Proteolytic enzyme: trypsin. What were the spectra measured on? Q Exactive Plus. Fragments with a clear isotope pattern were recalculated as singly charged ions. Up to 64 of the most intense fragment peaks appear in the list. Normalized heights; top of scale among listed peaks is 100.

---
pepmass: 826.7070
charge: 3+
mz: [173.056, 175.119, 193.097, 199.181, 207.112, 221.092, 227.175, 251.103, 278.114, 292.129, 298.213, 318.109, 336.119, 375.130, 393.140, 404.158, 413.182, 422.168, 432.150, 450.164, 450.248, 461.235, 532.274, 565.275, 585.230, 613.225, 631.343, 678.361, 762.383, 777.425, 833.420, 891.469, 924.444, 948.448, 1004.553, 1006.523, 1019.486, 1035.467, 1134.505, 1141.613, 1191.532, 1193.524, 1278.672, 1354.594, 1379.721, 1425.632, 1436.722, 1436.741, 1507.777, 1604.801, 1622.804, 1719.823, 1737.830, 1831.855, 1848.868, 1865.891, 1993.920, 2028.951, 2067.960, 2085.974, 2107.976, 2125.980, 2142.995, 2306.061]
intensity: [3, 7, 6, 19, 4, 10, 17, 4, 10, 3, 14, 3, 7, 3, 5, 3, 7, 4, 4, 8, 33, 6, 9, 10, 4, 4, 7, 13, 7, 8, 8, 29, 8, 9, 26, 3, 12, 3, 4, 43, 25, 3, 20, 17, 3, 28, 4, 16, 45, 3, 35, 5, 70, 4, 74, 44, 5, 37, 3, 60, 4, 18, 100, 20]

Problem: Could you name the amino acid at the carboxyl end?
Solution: Arginine, i.e. R.

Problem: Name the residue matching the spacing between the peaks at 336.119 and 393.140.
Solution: The spacing comes out at 57.021. That corresponds to glycine (G), residue mass 57.021.

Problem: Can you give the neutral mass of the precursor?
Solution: 2477.099 Da, which is the difference m/z − 1.00728 multiplied by 3.

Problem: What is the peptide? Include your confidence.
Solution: GDYGGYQDDAGTHHLNVLDFQR
ID confidence: 0.99
Runners-up: none

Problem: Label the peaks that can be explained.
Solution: 175.119 -> y1+ | 450.248 -> y3+ | 565.275 -> y4+ | 678.361 -> y5+ | 777.425 -> y6+ | 891.469 -> y7+ | 1004.553 -> y8+ | 1141.613 -> y9+ | 1278.672 -> y10+ | 1379.721 -> y11+ | 1436.741 -> y12+ | 1507.777 -> y13+ | 1622.804 -> y14+ | 1737.830 -> y15+ | 1865.891 -> y16+ | 2028.951 -> y17+ | 2085.974 -> y18+ | 2142.995 -> y19+ | 2306.061 -> y20+ | 173.056 -> b2+ | 336.119 -> b3+ | 393.140 -> b4+ | 450.164 -> b5+ | 613.225 -> b6+ | 1604.801 -> y14-H2O+ | 1719.823 -> y15-H2O+ | 1848.868 -> y16-NH3+ | 924.444 -> y16-H2O++ | 2067.960 -> y18-H2O+ | 2125.980 -> y19-NH3+ | 318.109 -> b3-H2O+ | 375.130 -> b4-H2O+ | 432.150 -> b5-H2O+ | 422.168 -> a5+ | 585.230 -> a6+ | 193.097 -> internal YG-CO | 221.092 -> internal YG | 278.114 -> internal YGG | 292.129 -> internal YQ